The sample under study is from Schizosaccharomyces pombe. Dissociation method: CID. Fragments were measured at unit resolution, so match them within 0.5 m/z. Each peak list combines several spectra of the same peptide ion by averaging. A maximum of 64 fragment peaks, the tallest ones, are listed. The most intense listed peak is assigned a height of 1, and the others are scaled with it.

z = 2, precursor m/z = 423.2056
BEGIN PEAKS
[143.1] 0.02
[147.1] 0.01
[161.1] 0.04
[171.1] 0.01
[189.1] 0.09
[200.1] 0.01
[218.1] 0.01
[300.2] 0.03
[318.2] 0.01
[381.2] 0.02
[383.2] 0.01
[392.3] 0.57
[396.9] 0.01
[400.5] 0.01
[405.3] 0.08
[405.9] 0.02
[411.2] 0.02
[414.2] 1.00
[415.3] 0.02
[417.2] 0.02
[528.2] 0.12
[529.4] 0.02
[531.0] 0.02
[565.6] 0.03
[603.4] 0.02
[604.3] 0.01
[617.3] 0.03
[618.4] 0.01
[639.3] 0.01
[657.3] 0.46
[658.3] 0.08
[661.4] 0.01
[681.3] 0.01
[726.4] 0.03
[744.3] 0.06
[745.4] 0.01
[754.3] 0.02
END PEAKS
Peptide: TSEFYAK 99%
Mods: none
Formula: C39H56N8O13
Calculated monoisotopic mass: 844.3967 Da
Share of listed intensity explained: 66%
Backbone bonds with an ion: 6 of 6
Source protein: Switch-activating protein 1 (sap1, P40847)
Protein's organism: Schizosaccharomyces pombe
Order not fixed by the main ion series: none
What each peak is:
147.1,y1+
161.1,a2+
189.1,b2+
218.1,y2+
300.2,b3-H2O+
381.2,y3+
414.2,prec-H2O++
528.2,y4+
657.3,y5+
658.3,y5+ isotope
726.4,y6-H2O+
744.3,y6+
745.4,y6+ isotope